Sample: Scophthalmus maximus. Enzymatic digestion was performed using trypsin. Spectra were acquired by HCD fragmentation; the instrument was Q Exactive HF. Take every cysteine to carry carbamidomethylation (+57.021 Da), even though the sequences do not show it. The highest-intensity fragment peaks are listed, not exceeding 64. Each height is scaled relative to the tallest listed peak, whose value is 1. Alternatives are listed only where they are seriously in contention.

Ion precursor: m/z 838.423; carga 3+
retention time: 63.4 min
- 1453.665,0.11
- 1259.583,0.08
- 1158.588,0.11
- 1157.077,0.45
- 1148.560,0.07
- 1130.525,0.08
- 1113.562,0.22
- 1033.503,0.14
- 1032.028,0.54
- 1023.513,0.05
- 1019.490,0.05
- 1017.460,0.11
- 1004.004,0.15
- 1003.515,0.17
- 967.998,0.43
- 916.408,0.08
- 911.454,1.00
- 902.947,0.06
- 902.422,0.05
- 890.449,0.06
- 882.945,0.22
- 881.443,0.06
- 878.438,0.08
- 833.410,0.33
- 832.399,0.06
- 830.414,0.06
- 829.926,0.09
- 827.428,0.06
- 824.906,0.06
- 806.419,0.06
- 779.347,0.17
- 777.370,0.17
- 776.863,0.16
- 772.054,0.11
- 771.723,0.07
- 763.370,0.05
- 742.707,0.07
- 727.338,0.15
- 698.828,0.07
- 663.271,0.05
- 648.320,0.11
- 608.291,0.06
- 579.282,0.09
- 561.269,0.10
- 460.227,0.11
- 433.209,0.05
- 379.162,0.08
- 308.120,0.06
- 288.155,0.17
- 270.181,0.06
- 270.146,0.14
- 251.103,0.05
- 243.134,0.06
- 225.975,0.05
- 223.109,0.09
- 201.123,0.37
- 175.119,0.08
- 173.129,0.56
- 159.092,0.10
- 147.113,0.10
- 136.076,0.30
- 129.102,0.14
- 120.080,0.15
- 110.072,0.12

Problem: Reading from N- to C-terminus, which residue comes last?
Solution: Arginine [R].

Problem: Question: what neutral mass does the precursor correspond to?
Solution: Evaluating 3 × (m/z − 1.00728) gives 2512.247 Da.

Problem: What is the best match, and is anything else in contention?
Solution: SLSYGAIGVIVGHELTHGFDNNGR
Confidence in the match: 99%

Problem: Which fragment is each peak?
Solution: 911.454 y17++; 173.129 a2; 1032.028 y20++; 1157.077 y22++; 967.998 y18++; 201.123 b2; 833.410 y15++; 136.076 imm Y; 1113.562 y21++; 882.945 y16++; 779.347 y7; 288.155 b3; 1003.515 y19++; 777.370 y14++ iso1; 776.863 y14++; 120.080 imm F; 727.338 y13++; 270.146 b3-H2O; 110.072 imm H; 772.054 y22+++ iso1; 1017.460 y9; 1453.665 y13; 460.227 y4; 561.269 b6-H2O; 579.282 b6; 223.109 int SY-CO; 916.408 y8; 1259.583 y11; 1130.525 y10; 175.119 y1; 379.162 int SYGA; 771.723 y22+++; 698.828 y12++; 1148.560 y22-NH3++; 742.707 y21+++; 902.947 y17-NH3++; 824.906 y15-NH3++; 243.134 int EL; 270.181 int IGV; 433.209 b4-H2O; 251.103 int SY; 1023.513 y20-NH3++